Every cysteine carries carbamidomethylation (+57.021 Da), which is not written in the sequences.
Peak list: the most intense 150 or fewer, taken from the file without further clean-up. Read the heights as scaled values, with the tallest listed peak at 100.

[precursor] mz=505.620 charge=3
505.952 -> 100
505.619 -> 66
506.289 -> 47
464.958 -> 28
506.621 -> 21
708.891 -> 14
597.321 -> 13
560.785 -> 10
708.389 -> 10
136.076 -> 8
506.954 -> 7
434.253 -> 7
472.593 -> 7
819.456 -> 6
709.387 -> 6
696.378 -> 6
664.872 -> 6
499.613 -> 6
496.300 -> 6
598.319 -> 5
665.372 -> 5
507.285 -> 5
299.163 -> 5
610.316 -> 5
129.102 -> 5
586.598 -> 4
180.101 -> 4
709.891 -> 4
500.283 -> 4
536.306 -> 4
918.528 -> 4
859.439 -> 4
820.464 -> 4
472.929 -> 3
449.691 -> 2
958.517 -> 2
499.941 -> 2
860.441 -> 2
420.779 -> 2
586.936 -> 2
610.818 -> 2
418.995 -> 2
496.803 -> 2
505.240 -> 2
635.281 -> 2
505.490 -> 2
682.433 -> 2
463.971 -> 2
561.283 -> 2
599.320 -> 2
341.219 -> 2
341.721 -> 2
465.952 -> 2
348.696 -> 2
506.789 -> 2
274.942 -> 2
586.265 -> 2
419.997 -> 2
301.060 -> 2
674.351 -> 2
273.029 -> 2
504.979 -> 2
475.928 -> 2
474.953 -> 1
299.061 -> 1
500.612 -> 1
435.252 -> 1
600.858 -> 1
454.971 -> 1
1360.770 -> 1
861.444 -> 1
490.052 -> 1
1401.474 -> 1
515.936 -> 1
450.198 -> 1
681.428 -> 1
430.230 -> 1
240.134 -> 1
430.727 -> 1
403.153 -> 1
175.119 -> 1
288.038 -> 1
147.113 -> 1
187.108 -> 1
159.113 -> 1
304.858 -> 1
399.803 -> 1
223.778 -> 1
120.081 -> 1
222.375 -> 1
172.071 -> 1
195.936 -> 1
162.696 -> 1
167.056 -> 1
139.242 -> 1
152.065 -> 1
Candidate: VSEKIVYVYMKR (0.99)
Formula: C70H115N17O18S; Matched intensity: 70%; Cleavages seen: 9 of 11; From protein: Protein SSX3 (SSX3, Q99909); Position in protein: 42-53; Taxon: Homo sapiens; Precursor neutral mass: 1513.838 Da
Peak identities:
* 175.12 = y1
* 434.25 = y3
* 597.32 = y4
* 299.16 = y4++
* 696.38 = y5
* 348.70 = y5++
* 859.44 = y6
* 430.23 = y6++
* 958.52 = y7
* 536.31 = y8++
* 664.87 = y10++
* 708.39 = y11++
* 472.59 = y11+++
* 187.11 = b2
* 819.46 = b7
* 918.53 = b8
* 159.11 = a2
* 499.61 = parent-H2O+++
* 499.94 = parent-NH3+++
* 505.62 = parent+++
* 136.08 = immonium Y
* 430.73 = y6++ 13C
* 472.93 = y11+++ 13C
* 505.95 = parent+++ 13C
* 506.29 = parent+++ 13C2
* 506.62 = parent+++ 13C3
* 665.37 = y10++ 13C
* 708.89 = y11++ 13C
* 709.39 = y11++ 13C2
* 709.89 = y11++ 13C3
* 820.46 = b7 13C
* 860.44 = y6 13C
* 861.44 = y6 13C2

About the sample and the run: Origin (species): Homo sapiens. Peptides were produced with trypsin as the protease. Precursor fragmentation: HCD.